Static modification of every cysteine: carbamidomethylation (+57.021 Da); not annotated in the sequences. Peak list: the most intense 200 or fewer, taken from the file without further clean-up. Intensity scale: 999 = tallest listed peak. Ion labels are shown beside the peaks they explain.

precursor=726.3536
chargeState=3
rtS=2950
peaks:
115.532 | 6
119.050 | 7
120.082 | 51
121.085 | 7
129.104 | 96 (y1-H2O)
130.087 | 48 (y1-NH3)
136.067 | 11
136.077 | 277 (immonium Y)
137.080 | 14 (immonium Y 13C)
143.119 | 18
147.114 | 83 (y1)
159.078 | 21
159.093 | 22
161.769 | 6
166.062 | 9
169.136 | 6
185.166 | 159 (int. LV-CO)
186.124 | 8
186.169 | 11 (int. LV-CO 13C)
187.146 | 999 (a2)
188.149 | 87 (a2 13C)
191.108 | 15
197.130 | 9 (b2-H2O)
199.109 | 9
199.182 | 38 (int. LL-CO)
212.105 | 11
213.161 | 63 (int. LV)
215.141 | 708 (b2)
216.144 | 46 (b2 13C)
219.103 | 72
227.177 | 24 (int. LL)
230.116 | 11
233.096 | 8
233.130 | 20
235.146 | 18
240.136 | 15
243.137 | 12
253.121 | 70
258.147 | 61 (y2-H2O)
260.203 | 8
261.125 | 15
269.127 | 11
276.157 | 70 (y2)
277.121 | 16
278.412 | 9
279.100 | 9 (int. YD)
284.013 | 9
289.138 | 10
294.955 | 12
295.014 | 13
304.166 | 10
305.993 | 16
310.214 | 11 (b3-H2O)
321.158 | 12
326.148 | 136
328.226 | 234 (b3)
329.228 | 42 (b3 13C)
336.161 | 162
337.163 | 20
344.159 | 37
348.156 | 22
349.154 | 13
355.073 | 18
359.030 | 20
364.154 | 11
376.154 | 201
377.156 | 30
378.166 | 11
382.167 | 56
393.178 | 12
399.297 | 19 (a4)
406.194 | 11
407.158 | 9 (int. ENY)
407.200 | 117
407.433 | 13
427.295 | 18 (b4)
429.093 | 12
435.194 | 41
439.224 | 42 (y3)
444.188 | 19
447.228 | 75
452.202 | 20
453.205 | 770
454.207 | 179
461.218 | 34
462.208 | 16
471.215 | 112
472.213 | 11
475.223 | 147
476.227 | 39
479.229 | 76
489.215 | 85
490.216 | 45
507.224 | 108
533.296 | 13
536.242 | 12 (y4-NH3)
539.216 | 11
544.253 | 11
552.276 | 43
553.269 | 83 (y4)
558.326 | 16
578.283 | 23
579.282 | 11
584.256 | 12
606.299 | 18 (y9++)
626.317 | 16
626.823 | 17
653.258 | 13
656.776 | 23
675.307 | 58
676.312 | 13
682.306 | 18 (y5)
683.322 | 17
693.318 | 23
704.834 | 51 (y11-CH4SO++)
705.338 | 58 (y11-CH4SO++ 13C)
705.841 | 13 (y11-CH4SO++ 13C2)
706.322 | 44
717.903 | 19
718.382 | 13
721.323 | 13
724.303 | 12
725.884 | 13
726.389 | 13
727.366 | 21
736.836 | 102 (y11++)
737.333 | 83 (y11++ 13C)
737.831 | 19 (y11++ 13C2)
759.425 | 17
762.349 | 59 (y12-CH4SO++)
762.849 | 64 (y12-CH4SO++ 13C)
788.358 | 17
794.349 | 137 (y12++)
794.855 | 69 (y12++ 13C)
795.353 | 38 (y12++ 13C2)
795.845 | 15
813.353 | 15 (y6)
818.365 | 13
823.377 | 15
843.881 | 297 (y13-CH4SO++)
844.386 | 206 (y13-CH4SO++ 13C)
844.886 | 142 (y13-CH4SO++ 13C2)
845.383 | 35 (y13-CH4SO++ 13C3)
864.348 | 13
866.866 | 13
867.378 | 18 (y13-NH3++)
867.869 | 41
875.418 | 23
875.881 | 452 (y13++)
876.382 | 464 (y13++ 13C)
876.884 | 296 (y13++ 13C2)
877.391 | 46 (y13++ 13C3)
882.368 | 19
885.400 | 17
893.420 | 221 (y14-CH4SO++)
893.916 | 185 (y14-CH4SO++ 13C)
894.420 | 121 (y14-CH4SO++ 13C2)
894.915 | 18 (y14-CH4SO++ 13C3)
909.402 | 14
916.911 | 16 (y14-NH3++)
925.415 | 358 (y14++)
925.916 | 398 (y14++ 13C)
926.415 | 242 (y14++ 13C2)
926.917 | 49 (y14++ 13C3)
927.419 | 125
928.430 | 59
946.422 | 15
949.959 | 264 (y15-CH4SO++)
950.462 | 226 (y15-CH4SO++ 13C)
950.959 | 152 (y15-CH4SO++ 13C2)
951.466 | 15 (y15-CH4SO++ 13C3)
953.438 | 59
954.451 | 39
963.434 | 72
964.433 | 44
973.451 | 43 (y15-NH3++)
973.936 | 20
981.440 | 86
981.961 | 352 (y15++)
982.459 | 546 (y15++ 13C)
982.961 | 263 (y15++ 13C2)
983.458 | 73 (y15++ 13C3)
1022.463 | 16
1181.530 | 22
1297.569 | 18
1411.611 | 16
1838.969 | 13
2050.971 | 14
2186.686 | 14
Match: TLLVYDM[Oxidation]NLREMENYEK
Match probability: 98%
Modifications: oxidation on M7
Elemental formula: C94H149N23O32S2
Calculated mass: 2176.0180 Da
Precursor error: +9.6 ppm
Order taken from the database: T1-L2, M7-N8, L9-E11

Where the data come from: The specimen is from Homo sapiens. The digestion used trypsin. Fragmentation was carried out by HCD.